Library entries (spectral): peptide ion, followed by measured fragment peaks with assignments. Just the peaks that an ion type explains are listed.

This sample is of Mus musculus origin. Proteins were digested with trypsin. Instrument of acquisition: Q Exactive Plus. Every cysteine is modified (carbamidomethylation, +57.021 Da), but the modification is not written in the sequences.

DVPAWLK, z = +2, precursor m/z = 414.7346
70.066	426 (imm P)
72.081	307 (imm V)
84.081	134 (imm K-NH3)
86.097	481 (imm L/I)
88.040	26 (a1)
129.102	145 (y1-H2O)
130.086	43 (y1-NH3)
141.102	57 (int. PA-CO)
147.112	137 (y1)
159.091	181 (imm W)
169.097	177 (int. PA)
187.107	999 (a2)
215.103	95 (b2)
258.123	45 (int. AW)
260.197	59 (y2)
307.686	385 (y5²⁺)
355.175	295 (int. PAW)
446.274	104 (y3)
468.258	72 (int. PAWL)
517.314	137 (y4)
614.365	229 (y5)
Match probability: 95%

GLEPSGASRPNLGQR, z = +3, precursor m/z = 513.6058
112.087	27 (imm R-NH3)
129.066	26 (int. GA)
143.118	585 (a2)
145.060	20 (int. SG)
157.097	68 (int. PS-CO)
167.081	22 (int. PS-H2O)
171.112	313 (b2)
175.119	167 (y1)
185.091	60 (int. PS)
300.154	16 (b3)
360.199	22 (y3)
413.889	111 (y12³⁺)
464.258	102 (y8²⁺)
499.776	77 (y9²⁺)
528.287	250 (y10²⁺)
562.798	31 (y11-H2O²⁺)
571.804	613 (y11²⁺)
611.327	59 (y12-H2O²⁺)
611.821	112 (y12-NH3²⁺)
620.330	999 (y12²⁺)
675.844	75 (y13-H2O²⁺)
684.377	118 (y6)
684.850	120 (y13²⁺)
1038.541	29 (y10-NH3)
1125.568	30 (y11-NH3)
Match probability: 99%

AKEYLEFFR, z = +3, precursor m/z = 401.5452
84.045	201 (imm E-H2O)
84.081	386 (imm K-NH3)
86.097	999 (imm L/I)
102.055	284 (imm E)
120.081	659 (imm F)
136.076	324 (imm Y)
158.091	56 (y1-NH3)
175.119	475 (y1)
200.139	81 (b2)
235.131	71 (y3²⁺)
305.161	123 (y2-NH3)
311.171	93 (b3-H2O)
322.187	368 (y2)
329.180	60 (b3)
464.251	65 (a4)
469.255	542 (y3)
492.245	168 (b4)
580.285	188 (y4-H2O)
598.298	351 (y4)
605.324	55 (b5)
Match probability: 99%

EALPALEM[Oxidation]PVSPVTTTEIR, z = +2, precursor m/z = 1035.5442
169.097	73 (int. PA)
175.118	81 (y1)
201.086	60 (b2)
282.180	101 (int. ALP)
288.203	45 (y2)
390.169	66 (int. LEM[Oxidation])
411.223	165 (b4)
464.251	53 (b5-H2O)
558.259	80 (int. PALEM[Oxidation])
878.963	185 (y16²⁺)
916.508	219 (y8)
1003.543	364 (y9)
1199.659	999 (y11)
1282.696	254 (y12-CH4SO)
1346.709	156 (y12)
1411.731	216 (y13-CH4SO)
1475.729	208 (y13)
Match probability: 99%

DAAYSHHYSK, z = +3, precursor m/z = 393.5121
84.081	260 (imm K-NH3)
88.040	173 (a1)
110.072	204 (imm H)
115.087	60 (int. AA-CO)
129.103	228 (y1-H2O)
130.087	118 (y1-NH3)
136.076	588 (imm Y)
143.082	199 (int. AA)
147.113	149 (y1)
159.077	999 (a2)
169.061	41 (b2-H2O)
187.072	387 (b2)
207.113	318 (int. AY-CO)
216.134	53 (y2-H2O)
223.107	34 (int. YS-CO)
225.099	78 (int. SH)
234.145	117 (y2)
235.108	72 (int. AY)
251.103	34 (int. YS)
275.126	62 (int. HH)
301.131	107 (int. HY)
336.167	123 (y5²⁺)
344.147	64 (int. SHH-H2O)
362.159	98 (int. SHH)
370.151	46 (int. YSH-H2O)
370.678	60 (y6-H2O²⁺)
379.684	211 (y6²⁺)
388.163	50 (int. YSH)
397.210	108 (y3)
452.208	45 (y7-H2O²⁺)
461.215	211 (y7²⁺)
487.731	56 (y8-H2O²⁺)
496.734	179 (y8²⁺)
525.220	95 (int. YSHH)
534.267	197 (y4)
671.328	74 (y5)
758.358	193 (y6)
Match probability: 99%

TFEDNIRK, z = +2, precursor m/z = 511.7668
74.060	97 (a1)
84.045	67 (imm E-H2O)
84.081	119 (imm K-NH3)
86.097	160 (imm L/I)
88.040	41 (imm D)
102.055	59 (imm E)
120.081	269 (imm F)
129.102	113 (y1-H2O)
130.086	45 (y1-NH3)
147.112	73 (y1)
221.128	999 (a2)
249.123	209 (b2)
303.215	27 (y2)
378.703	40 (y6-H2O²⁺)
387.706	42 (y6²⁺)
416.298	24 (y3)
461.242	131 (y7²⁺)
530.339	124 (y4)
645.366	204 (y5)
756.399	58 (y6-H2O)
757.384	46 (y6-NH3)
774.409	501 (y6)
921.476	54 (y7)
Match probability: 99%